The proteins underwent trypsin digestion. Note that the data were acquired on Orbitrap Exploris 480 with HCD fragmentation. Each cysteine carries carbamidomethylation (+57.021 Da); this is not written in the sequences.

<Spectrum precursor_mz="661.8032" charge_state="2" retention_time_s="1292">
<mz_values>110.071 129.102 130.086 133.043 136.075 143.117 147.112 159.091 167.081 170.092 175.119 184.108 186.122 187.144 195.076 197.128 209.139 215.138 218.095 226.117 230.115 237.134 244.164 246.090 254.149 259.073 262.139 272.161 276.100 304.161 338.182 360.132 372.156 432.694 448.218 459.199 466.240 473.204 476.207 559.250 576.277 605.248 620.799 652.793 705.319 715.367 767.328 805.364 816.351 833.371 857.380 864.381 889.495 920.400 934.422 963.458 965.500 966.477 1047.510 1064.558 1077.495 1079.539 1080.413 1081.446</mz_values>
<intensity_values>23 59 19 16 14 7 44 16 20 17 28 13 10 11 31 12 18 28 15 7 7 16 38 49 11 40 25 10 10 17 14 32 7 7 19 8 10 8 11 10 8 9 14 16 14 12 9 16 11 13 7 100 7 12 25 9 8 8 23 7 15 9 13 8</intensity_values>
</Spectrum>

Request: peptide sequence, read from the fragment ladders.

The precursor's neutral mass is 1321.592 Da, given m/z 661.8032 and charge 2+.

Starting from water plus a proton (19.018), the y series reads from the C-terminus:
y1 147.112: +128.094 = K
y2 262.139: +115.027 = D
y3 448.218: +186.079 = W
y4 576.277: +128.059 = Q
y5 705.319: +129.042 = E
y6 833.371: +128.052 = Q
y7 934.422: +101.051 = T
y8 1047.510: +113.088 = L/I
Delta mass, final y ion to intact peptide (MH+): 275.09 = tentatively M(+15.99) + Q, order unknown

Combined: [275.09]LTQEQWDK. These steps give only the mass of each gap. L is written for L/I.

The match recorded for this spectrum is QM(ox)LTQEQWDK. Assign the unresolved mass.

275.09 = QM(ox) (calculated 275.094)
Calculated mass 1321.597 Da; observed 1321.592 Da.

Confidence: 99%
Ions assigned: {"147.112": "y1 +K", "262.139": "y2 +D", "448.218": "y3 +W", "576.277": "y4 +Q", "705.319": "y5 +E", "833.371": "y6 +Q", "934.422": "y7 +T", "1047.510": "y8 +L", "276.100": "b2 +QM(ox)", "129.102": "y1-H2O", "130.086": "y1-NH3", "559.250": "y4-NH3", "816.351": "y6-NH3", "459.199": "y7-NH3++", "259.073": "b2-NH3", "372.156": "b3-NH3", "473.204": "b4-NH3", "857.380": "b7-H2O", "652.793": "precursor-H2O++", "159.091": "imm(W)"}